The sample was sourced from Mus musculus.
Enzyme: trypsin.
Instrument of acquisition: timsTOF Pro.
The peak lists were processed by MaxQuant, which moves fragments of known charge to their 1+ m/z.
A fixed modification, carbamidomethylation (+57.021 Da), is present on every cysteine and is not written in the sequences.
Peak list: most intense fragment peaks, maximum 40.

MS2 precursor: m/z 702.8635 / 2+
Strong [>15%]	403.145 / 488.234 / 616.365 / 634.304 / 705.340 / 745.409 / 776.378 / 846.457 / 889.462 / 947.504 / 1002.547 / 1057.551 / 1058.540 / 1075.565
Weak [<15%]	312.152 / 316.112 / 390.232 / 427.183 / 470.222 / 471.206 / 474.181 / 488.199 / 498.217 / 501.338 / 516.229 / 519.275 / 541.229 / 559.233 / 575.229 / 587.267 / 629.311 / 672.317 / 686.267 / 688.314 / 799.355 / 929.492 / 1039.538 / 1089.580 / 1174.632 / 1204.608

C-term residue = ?
The residue is lysine (K).

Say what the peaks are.
312.152 -> b3-H2O | 474.181 -> internal TEDQ | 501.338 -> y4 | 616.365 -> y5 | 745.409 -> y6 | 846.457 -> y7 | 929.492 -> y8-H2O | 947.504 -> y8 | 1057.551 -> y9-H2O | 1058.540 -> y9-NH3 | 1075.565 -> y9 | 1174.632 -> y10

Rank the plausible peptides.
- ETVQTTEDQILK	high

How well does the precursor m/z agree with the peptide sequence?
The deviation from the calculated m/z of 702.8645 is -1.4 ppm.

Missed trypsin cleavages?
The peptide contains none.

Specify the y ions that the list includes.
y4, y5, y6, y7, y8, y9 and y10.

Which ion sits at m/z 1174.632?
m/z 1174.632 is assigned as y10, that is, the last 10 residues (VQTTEDQILK), charge 1+.